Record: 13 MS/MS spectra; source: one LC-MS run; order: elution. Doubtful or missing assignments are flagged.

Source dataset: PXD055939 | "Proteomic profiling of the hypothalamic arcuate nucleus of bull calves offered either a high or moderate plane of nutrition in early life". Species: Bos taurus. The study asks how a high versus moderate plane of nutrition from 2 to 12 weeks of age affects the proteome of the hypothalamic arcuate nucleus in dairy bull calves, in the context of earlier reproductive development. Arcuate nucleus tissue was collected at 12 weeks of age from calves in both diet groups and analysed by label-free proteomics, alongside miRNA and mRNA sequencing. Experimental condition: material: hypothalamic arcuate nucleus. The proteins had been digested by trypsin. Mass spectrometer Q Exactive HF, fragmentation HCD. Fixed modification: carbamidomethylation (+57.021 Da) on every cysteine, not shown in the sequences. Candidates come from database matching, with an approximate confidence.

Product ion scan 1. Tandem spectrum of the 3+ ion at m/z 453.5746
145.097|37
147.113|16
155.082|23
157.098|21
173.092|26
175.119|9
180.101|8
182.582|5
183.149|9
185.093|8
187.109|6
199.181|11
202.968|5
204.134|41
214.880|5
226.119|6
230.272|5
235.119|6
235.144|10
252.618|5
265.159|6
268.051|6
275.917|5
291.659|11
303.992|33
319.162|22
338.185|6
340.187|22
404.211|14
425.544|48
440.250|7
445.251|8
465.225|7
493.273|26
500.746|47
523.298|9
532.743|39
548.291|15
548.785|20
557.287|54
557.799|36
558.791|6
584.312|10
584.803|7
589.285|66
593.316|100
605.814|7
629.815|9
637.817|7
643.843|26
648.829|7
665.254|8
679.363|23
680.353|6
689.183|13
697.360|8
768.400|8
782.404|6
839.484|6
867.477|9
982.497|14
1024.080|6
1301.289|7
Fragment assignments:
* 147.113 = y1
* 204.134 = y2
* 319.162 = y3
* 493.273 = y10++
* 557.799 = y11++
* 593.316 = y12++
* 643.843 = y13++
* 173.092 = b2
* 187.109 = y2-NH3
* 867.477 = y9-NH3
* 584.312 = y12-H2O++
* 584.803 = y12-NH3++
* 155.082 = b2-H2O
* 226.119 = b3-H2O
* 145.097 = a2
* 679.363 = precursor++
Potential peptides:
* ATAETRAPAAVDGK picked at isotope +1 (almost certain)
Elemental formula: C56H96N18O21
Matched intensity: 39%
Bond coverage: 7 of 13

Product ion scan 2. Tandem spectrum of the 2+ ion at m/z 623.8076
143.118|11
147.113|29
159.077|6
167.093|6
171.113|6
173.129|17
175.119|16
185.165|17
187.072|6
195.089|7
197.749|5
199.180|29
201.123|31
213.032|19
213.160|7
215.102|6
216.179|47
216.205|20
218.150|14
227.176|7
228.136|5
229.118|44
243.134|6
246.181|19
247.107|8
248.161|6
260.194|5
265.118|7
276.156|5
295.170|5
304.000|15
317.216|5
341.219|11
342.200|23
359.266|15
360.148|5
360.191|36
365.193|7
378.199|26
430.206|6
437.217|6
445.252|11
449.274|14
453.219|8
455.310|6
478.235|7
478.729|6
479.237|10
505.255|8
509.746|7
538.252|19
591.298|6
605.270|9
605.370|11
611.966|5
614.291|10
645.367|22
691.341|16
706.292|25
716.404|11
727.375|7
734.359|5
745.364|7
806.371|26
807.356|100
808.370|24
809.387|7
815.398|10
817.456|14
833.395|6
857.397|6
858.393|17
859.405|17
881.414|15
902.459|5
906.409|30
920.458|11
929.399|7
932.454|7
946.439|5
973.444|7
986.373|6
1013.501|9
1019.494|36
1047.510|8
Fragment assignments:
* 147.113 = y1
* 218.150 = y2
* 317.216 = y3
* 734.359 = y6
* 881.414 = y7
* 509.746 = y8++
* 538.252 = y9++
* 171.113 = b2
* 228.136 = b3
* 365.193 = b4
* 929.399 = b8
* 201.123 = y2-NH3
* 143.118 = a2
* 614.291 = precursor-H2O++
Potential peptides:
* GIGHFCQEVAK picked at isotope +1 (highly likely)
Elemental formula: C54H84N16O16S
Matched intensity: 15%
Bond coverage: 7 of 10

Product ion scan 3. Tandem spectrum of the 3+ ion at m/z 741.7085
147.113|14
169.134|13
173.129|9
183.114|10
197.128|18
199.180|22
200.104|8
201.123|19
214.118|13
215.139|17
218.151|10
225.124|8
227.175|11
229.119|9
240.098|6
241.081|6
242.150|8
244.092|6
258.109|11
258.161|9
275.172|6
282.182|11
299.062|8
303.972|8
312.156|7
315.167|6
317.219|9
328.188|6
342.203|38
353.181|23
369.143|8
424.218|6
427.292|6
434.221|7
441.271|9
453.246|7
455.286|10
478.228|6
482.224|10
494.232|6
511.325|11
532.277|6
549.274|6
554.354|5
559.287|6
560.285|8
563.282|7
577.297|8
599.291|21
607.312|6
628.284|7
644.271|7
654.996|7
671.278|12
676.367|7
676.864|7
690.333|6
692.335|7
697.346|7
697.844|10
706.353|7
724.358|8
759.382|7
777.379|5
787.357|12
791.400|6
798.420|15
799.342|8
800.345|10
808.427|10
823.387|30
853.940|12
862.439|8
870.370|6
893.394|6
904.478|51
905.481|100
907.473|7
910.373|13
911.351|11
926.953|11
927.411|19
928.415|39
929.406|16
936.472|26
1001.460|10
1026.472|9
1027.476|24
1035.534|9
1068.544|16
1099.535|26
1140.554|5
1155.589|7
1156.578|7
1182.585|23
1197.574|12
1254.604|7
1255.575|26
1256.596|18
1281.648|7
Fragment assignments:
* 147.113 = y1
* 218.151 = y2
* 317.219 = y3
* 563.282 = y5
* 692.335 = y6
* 791.400 = y7
* 1155.589 = y10
* 706.353 = y12++
* 798.420 = y14++
* 862.439 = y15++
* 926.953 = y16++
* 628.284 = b5
* 1068.544 = b9
* 201.123 = y2-NH3
* 697.346 = y12-H2O++
* 697.844 = y12-NH3++
* 853.940 = y15-NH3++
* 225.124 = b2-H2O
* 353.181 = b3-H2O
* 482.224 = b4-H2O
* 724.358 = b6-NH3
* 215.139 = a2
Potential peptides:
* ELQEQLAQQQVHVEMDVAK (almost certain)
Elemental formula: C94H155N27O33S
Matched intensity: 19%
Bond coverage: 11 of 18

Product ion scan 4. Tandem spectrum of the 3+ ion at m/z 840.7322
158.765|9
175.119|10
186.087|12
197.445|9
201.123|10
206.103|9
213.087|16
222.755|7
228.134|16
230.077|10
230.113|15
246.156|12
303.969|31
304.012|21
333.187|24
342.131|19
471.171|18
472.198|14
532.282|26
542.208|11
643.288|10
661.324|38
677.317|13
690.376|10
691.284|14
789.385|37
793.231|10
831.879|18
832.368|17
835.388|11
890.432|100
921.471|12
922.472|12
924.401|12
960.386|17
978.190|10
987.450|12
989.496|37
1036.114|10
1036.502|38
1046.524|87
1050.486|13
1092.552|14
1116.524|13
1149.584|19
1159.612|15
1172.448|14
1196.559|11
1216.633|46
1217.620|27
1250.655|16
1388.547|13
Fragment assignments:
* 175.119 = y1
* 246.156 = y2
* 333.187 = y3
* 532.282 = y5
* 661.324 = y6
* 789.385 = y7
* 890.432 = y8
* 989.496 = y9
* 1046.524 = y10
* 1159.612 = y11
* 1216.633 = y12
* 960.386 = b9
* 213.087 = b2-H2O
* 342.131 = b3-H2O
* 471.171 = b4-H2O
* 542.208 = b5-H2O
* 1172.448 = b11-H2O
* 201.123 = VT internal
* 228.134 = GLG internal
* 230.113 = TQ internal
Potential peptides:
* ETEEAGDEVETLGLGVTQEQASAR picked at isotope +1 (almost certain)
Elemental formula: C102H167N29O45
Matched intensity: 55%
Bond coverage: 12 of 23

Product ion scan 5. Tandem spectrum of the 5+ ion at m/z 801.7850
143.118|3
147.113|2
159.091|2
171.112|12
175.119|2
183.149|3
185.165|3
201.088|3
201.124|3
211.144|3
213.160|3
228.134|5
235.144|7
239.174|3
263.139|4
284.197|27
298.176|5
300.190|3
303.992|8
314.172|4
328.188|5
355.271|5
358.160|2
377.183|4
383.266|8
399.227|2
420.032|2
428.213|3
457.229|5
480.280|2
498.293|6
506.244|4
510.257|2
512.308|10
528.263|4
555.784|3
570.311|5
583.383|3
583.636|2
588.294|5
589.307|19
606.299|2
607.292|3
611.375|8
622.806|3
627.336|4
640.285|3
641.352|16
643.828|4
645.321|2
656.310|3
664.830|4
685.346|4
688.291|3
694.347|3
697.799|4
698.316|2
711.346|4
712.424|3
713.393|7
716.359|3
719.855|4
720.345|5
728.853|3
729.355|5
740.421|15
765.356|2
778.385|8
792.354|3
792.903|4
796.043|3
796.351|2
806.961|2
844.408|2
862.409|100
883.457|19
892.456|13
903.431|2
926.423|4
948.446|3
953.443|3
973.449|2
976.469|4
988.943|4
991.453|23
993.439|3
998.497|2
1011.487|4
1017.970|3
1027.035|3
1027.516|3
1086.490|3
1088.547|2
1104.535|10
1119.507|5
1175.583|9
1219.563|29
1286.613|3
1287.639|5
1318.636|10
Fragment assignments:
* 175.119 = y1
* 713.393 = y7
* 664.830 = y12++
* 728.853 = y13++
* 778.385 = y14++
* 883.457 = y16++
* 589.307 = y16+++
* 263.139 = b2
* 377.183 = b3
* 1119.507 = b20++
* 656.310 = y12-NH3++
* 719.855 = y13-H2O++
* 720.345 = y13-NH3++
* 235.144 = a2
* 729.355 = y13++ M+1
Potential peptides:
* VYNLDFNPPHVHGMDDVTGEPLVQQEDDKPEAVAAR picked at isotope +2 (highly likely)
Elemental formula: C174H264N48O59S
Matched intensity: 16%
Bond coverage: 8 of 35

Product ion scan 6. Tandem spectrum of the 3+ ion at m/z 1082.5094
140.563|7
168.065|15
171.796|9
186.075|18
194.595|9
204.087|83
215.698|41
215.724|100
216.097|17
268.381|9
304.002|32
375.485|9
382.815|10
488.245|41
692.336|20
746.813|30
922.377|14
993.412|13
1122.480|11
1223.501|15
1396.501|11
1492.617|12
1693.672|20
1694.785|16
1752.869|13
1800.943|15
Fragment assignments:
* 488.245 = y4
* 692.336 = y6
* 922.377 = y8
* 993.412 = y9
* 1122.480 = y10
* 1223.501 = y11
* 1492.617 = y14
* 746.813 = y14++
* 1693.672 = y17
* 216.097 = b2
Potential peptides:
* SQLQALHIGLDSSSIGSGPGDTEADDGFPESR picked at isotope +2 (highly likely)
Elemental formula: C135H211N39O54
Matched intensity: 33%
Bond coverage: 9 of 31

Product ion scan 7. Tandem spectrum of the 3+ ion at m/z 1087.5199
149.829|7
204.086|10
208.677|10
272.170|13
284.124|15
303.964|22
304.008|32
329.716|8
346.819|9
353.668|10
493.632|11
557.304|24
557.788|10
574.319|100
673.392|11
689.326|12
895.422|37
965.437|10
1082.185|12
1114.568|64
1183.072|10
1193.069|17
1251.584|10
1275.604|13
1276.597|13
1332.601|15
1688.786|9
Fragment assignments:
* 574.319 = y6
* 673.392 = y7
* 1114.568 = y12
* 557.788 = y12++
* 1183.072 = y25++
* 895.422 = b8
* 1275.604 = b12
* 1332.601 = b13
* 557.304 = y6-NH3
* 284.124 = GPE internal
* 1276.597 = b12 M+1
Potential peptides:
* FPTGTYDLPGPEGPGPFEASQPADSAVPATASK picked at isotope +1 (about even)

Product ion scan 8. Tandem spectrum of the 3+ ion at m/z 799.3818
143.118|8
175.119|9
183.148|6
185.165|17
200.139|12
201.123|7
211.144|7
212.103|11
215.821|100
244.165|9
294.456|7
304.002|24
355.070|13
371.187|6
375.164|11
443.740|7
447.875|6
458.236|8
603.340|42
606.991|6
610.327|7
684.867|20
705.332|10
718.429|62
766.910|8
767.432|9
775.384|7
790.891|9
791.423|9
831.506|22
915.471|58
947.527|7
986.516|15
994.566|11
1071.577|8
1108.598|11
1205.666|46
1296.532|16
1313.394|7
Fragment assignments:
* 175.119 = y1
* 705.332 = y5
* 915.471 = y7
* 458.236 = y7++
* 986.516 = y8
* 775.384 = b8
* 1296.532 = b13
* 610.327 = b7-H2O
* 185.165 = a2
Potential peptides:
* LVATDGAFSM[Oxidation]DGDIAPLQEICR picked at isotope +1 (highly likely)
Elemental formula: C101H163N27O36S2
Matched intensity: 22%
Bond coverage: 6 of 21

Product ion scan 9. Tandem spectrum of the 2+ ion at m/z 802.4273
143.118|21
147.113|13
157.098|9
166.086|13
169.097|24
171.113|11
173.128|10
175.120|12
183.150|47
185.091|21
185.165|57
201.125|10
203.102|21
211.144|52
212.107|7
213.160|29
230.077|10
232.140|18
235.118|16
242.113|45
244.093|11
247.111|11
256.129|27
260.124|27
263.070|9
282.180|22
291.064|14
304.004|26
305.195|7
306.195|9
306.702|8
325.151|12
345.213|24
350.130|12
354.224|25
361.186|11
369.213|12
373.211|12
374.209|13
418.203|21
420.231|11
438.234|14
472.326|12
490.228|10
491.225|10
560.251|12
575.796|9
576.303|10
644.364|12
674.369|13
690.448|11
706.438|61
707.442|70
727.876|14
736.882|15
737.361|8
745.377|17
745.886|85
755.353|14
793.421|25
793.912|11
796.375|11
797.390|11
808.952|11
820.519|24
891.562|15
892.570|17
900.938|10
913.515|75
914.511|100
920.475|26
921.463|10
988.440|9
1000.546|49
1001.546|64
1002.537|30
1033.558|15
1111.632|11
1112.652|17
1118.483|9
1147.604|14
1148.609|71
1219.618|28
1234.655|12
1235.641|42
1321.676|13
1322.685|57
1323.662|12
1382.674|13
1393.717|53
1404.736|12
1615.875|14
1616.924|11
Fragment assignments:
* 175.120 = y1
* 232.140 = y2
* 361.186 = y3
* 418.203 = y4
* 644.364 = y6
* 913.515 = y9
* 1000.546 = y10
* 1147.604 = y11
* 1234.655 = y12
* 1321.676 = y13
* 745.377 = y15++
* 211.144 = b2
* 282.180 = b3
* 369.213 = b4
* 736.882 = y15-NH3++
* 438.234 = b5-H2O
* 183.150 = a2
* 793.421 = precursor-NH3++
* 244.093 = GEG internal
* 256.129 = PAS internal
* 490.228 = PASSF internal
* 914.511 = y9 M+1
* 1001.546 = y10 M+1
* 1148.609 = y11 M+1
* 1322.685 = y13 M+1
Potential peptides:
* LPASSFSPTALLGEGR picked at isotope +1 (almost certain)
Elemental formula: C71H115N19O23
Matched intensity: 38%
Bond coverage: 12 of 15

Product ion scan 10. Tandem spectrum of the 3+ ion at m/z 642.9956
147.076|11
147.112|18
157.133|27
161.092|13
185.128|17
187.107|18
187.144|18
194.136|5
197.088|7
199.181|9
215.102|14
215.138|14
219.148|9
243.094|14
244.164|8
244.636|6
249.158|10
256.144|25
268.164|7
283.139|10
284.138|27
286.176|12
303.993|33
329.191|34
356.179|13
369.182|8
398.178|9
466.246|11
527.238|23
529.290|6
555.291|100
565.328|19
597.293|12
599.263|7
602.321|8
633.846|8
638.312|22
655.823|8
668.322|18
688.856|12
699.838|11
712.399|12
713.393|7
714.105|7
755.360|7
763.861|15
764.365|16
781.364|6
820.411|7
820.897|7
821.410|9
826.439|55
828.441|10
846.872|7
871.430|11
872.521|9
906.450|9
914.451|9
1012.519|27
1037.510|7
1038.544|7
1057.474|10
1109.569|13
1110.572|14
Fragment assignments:
* 329.191 = y3
* 466.246 = y4
* 597.293 = y5
* 668.322 = y6
* 655.823 = y11++
* 763.861 = y13++
* 820.411 = y14++
* 185.128 = b2
* 286.176 = b3
* 755.360 = y13-NH3++
* 268.164 = b3-H2O
* 157.133 = a2
* 764.365 = y13++ M+1
Potential peptides:
* ALTLESCLQQLAMHPGR picked at isotope +2 (highly likely)
Elemental formula: C81H137N25O25S2
Matched intensity: 20%
Bond coverage: 8 of 16

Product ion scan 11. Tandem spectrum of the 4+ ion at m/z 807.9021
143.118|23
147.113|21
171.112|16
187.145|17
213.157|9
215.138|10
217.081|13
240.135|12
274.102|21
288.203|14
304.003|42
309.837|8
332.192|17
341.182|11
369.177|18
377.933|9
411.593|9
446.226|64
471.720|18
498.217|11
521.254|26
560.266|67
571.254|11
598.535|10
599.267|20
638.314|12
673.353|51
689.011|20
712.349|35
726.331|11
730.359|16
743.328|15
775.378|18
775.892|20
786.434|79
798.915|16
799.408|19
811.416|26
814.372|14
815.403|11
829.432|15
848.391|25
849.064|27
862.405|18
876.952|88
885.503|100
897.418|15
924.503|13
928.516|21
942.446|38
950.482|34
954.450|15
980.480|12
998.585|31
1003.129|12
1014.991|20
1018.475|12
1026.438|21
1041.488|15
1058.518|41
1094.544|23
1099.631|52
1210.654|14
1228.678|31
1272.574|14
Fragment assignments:
* 147.113 = y1
* 332.192 = y3
* 928.516 = y10
* 876.952 = y17++
* 950.482 = y18++
* 1014.991 = y19++
* 1058.518 = y20++
* 743.328 = b6
* 814.372 = b7
* 942.446 = b8
* 471.720 = b8++
* 1041.488 = b9
* 521.254 = b9++
* 1094.544 = b10-H2O
Potential peptides:
* ETFHDIAQVASEFPEAQHYVGGNAALIGQK picked at isotope +1 (highly likely)
Elemental formula: C144H215N39O46
Matched intensity: 25%
Bond coverage: 11 of 29

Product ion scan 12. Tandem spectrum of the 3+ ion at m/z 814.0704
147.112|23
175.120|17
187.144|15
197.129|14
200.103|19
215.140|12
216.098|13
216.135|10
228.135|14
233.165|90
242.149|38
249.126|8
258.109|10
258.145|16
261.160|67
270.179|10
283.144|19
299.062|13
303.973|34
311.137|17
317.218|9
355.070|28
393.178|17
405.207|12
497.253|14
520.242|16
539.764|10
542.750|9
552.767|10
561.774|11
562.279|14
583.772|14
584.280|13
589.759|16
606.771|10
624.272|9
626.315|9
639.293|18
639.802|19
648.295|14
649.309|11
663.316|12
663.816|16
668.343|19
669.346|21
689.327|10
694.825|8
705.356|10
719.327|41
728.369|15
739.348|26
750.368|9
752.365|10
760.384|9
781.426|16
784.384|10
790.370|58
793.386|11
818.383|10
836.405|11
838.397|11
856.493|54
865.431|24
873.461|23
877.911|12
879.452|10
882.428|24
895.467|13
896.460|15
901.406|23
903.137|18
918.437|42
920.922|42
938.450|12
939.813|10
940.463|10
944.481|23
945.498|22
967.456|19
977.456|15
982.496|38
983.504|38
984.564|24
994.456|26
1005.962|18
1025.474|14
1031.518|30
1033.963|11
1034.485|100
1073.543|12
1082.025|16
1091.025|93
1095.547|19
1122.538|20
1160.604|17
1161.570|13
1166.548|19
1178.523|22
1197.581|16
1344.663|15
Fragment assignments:
* 175.120 = y1
* 405.207 = y3
* 520.242 = y4
* 648.295 = y5
* 719.327 = y6
* 790.370 = y7
* 918.437 = y8
* 1031.518 = y9
* 901.406 = y8-NH3
* 1178.523 = b11-H2O
* 215.140 = a2
Potential peptides:
* LEGLSESTDYTVLLQAAQDTER picked at isotope +1 (highly likely)
Elemental formula: C103H167N27O41
Matched intensity: 14%
Bond coverage: 8 of 21

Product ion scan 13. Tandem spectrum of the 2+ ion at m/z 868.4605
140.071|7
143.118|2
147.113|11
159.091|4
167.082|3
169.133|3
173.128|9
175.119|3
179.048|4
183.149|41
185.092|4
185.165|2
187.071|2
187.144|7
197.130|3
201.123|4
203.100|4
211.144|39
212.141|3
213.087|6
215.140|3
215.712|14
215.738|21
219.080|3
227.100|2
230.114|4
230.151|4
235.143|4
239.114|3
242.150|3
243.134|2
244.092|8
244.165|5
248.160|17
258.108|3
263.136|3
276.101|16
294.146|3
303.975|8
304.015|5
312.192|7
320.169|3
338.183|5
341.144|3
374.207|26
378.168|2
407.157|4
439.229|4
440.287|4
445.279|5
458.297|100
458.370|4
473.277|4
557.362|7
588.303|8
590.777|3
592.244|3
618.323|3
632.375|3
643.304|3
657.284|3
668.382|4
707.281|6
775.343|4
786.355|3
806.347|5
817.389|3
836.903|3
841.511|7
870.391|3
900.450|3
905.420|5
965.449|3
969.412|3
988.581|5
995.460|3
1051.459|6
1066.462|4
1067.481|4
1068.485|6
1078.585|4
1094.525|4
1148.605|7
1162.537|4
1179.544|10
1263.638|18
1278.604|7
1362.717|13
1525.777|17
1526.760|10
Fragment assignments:
* 147.113 = y1
* 248.160 = y2
* 458.297 = y4
* 557.362 = y5
* 841.511 = y8
* 988.581 = y9
* 1148.605 = y10
* 1263.638 = y11
* 1362.717 = y12
* 1525.777 = y13
* 211.144 = b2
* 374.207 = b3
* 473.277 = b4
* 588.303 = b5
* 1066.462 = b9
* 1179.544 = b10
* 1278.604 = b11
* 230.151 = y2-H2O
* 440.287 = y4-H2O
* 1162.537 = b10-NH3
* 183.149 = a2
* 445.279 = a4
* 169.133 = VP-CO internal
* 187.144 = LT-CO internal
* 197.130 = VP internal
* 215.140 = LT internal
* 312.192 = PLT internal
* 378.168 = YVD internal
Potential peptides:
* PIYVDCFGNLVPLTK (almost certain)
Elemental formula: C81H126N18O22S
Matched intensity: 57%
Bond coverage: 11 of 14